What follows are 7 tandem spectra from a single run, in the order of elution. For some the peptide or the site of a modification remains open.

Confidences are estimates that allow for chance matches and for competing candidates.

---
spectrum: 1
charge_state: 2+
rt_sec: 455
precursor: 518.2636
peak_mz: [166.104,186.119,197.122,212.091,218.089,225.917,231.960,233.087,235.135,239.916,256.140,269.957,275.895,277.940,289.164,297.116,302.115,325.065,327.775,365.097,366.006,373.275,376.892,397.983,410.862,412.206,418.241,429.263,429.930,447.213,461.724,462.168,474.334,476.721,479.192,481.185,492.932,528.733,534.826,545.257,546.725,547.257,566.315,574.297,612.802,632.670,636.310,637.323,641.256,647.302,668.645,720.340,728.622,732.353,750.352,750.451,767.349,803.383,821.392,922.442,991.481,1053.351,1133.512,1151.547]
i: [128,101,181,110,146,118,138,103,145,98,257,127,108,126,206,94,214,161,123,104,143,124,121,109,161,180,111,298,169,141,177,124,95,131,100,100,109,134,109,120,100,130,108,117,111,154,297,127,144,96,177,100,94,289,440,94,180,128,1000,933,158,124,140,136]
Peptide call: ITANSMTAAR
Reliability: 99%
Measured neutral mass: 1034.513 Da
What each peak is:
- y4, 418.241
- y6, 636.310
- y7, 750.352
- y8, 821.392
- y9, 922.442
- y9++, 461.724
- y7-H2O, 732.353
- y8-H2O, 803.383

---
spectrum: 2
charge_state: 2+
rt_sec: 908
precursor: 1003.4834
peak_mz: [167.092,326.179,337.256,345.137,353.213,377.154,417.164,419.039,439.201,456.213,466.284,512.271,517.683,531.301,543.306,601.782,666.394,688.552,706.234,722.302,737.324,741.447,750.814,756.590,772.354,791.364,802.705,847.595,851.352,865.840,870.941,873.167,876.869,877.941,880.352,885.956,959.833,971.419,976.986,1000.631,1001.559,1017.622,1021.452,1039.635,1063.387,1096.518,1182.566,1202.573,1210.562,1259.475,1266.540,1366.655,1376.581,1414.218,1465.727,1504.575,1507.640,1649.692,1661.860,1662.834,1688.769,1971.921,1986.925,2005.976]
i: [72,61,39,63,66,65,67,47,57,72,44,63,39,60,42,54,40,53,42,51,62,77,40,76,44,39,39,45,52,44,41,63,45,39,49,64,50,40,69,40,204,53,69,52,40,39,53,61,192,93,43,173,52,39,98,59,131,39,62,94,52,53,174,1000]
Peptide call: TDQPVVGVGGVATAEDAYEK
Reliability: 90%
Measured neutral mass: 2004.952 Da
What each peak is:
- y10, 1096.518
- y12, 1210.562
- y14, 1366.655
- y15, 1465.727
- y17, 1661.860
- b3, 345.137
- parent, 2005.976

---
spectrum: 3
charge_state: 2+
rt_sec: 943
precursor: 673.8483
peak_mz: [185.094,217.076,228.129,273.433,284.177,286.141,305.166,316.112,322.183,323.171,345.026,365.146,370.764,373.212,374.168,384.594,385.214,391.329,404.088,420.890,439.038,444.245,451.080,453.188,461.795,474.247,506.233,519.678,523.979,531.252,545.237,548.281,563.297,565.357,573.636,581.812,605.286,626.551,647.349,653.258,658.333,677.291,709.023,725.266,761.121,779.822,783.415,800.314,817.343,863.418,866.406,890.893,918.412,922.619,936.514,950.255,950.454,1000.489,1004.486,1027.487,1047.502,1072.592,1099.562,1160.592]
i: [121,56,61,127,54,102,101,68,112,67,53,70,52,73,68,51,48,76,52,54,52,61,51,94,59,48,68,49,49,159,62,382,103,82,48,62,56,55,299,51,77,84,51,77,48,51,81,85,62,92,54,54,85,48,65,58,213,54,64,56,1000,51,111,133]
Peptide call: VSIPSTDVPEFR
Reliability: 99%
Measured neutral mass: 1345.682 Da
What each peak is:
- y2, 322.183
- y4, 548.281
- y5, 647.349
- y7, 863.418
- y8, 950.454
- y9, 1047.502
- y10, 1160.592
- y4-NH3, 531.252
- PST internal, 286.141
- PEF internal, 374.168

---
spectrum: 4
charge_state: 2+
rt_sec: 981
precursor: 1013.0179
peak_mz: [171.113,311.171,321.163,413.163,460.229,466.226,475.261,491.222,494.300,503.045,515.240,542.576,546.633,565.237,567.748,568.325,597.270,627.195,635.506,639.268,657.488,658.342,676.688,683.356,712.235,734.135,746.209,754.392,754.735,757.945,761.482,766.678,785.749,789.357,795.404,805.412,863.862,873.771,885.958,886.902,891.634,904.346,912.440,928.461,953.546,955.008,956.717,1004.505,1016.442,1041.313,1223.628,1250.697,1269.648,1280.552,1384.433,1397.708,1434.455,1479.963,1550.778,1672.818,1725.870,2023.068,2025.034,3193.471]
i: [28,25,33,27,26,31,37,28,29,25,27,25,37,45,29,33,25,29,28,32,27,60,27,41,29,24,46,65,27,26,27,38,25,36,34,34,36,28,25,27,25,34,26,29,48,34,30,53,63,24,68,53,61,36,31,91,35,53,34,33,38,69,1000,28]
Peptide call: AVEGTGIQSISDLAAHVNSR
Reliability: 90%
Measured neutral mass: 2024.021 Da
What each peak is:
- y4, 475.261
- y6, 683.356
- y7, 754.392
- y12, 1269.648
- y13, 1397.708
- y17, 1725.870
- b2, 171.113
- b6, 515.240
- b16, 1550.778
- parent-NH3++, 1004.505
- parent, 2025.034

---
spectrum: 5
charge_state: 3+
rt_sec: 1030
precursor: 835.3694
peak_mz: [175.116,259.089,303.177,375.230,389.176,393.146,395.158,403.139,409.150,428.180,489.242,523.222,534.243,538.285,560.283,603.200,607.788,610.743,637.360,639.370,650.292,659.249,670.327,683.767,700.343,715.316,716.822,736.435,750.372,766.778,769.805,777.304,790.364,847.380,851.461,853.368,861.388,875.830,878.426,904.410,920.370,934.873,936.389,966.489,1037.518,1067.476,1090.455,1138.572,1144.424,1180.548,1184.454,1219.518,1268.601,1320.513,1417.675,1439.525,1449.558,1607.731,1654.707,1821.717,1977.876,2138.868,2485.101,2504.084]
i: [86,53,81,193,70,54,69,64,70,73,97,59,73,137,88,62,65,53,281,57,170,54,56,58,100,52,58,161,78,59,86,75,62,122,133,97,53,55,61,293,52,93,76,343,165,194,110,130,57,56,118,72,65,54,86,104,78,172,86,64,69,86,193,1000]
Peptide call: EGVQFHGDYGEM[+15.9949]TADDVVYSIR
Reliability: 90%
Measured neutral mass: 2503.086 Da
What each peak is:
- y1, 175.116
- y3, 375.230
- y4, 538.285
- y5, 637.360
- y6, 736.435
- y7, 851.461
- y8, 966.489
- y9, 1037.518
- y10, 1138.572
- b10, 1090.455
- b11, 1219.518
- b12++, 683.767
- b14++, 769.805
- y11-NH3, 1268.601
- b13-H2O, 1449.558
- b16-H2O++, 875.830
- parent, 2504.084

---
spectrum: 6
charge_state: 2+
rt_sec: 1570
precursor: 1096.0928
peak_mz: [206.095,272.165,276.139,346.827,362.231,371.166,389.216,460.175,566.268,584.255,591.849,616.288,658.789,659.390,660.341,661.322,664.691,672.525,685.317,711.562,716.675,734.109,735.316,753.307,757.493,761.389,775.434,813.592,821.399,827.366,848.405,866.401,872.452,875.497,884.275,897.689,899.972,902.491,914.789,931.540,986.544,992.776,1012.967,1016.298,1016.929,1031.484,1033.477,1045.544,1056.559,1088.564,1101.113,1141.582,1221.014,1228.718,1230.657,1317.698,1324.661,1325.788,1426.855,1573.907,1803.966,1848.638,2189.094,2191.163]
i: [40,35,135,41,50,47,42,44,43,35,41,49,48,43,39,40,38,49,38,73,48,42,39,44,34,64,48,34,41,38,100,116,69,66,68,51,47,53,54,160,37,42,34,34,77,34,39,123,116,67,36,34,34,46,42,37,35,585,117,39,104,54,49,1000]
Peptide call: GFAIGGDFTPALIGVGYIIGPR
Reliability: 90%
Measured neutral mass: 2190.171 Da
What each peak is:
- y7, 775.434
- y9, 931.540
- y12, 1228.718
- y13, 1325.788
- y14, 1426.855
- y15, 1573.907
- b3, 276.139
- b4, 389.216
- b9, 866.401
- b14, 1317.698
- b9-H2O, 848.405

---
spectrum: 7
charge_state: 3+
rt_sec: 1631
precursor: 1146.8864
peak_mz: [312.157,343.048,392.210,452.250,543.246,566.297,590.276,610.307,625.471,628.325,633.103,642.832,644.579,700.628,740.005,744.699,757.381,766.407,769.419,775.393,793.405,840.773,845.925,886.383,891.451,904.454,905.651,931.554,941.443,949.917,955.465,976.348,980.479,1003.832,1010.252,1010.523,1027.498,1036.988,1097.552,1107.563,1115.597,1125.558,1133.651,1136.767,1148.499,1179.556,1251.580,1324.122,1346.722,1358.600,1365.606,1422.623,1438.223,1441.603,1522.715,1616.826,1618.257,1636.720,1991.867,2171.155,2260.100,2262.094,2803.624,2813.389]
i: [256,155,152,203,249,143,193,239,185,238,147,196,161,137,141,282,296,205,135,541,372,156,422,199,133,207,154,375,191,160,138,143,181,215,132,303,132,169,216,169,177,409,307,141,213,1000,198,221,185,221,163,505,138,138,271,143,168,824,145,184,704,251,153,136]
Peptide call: LSTSGSLFPLQMLADAGLDVGDAPEGEVTDFTGK
Reliability: 60%
Measured neutral mass: 3437.637 Da
What each peak is:
- y4, 452.250
- y11, 1179.556
- y11++, 590.276
- y13, 1365.606
- y14, 1422.623
- y16, 1636.720
- b8, 793.405
- b23, 2260.100
- b7-H2O, 628.325
- b8-H2O, 775.393

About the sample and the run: The sample material stems from Halobacterium salinarum NRC-1. The study tests whether acclimation of Halobacterium salinarum to Early Earth and Mars analogue brines changes cell envelope composition and affects how well envelope proteins survive UV irradiation in brine. Cell envelope extracts from control and brine-acclimated cultures were incubated in a chaotropic brine (E2), with or without UV exposure, and their proteins were profiled by LC-MS/MS. Sample details: strain: NRC-1; material: cell envelope extract; extract: cell envelope proteins, tryptic digest. The sample was digested using trypsin. MS instrument: maXis.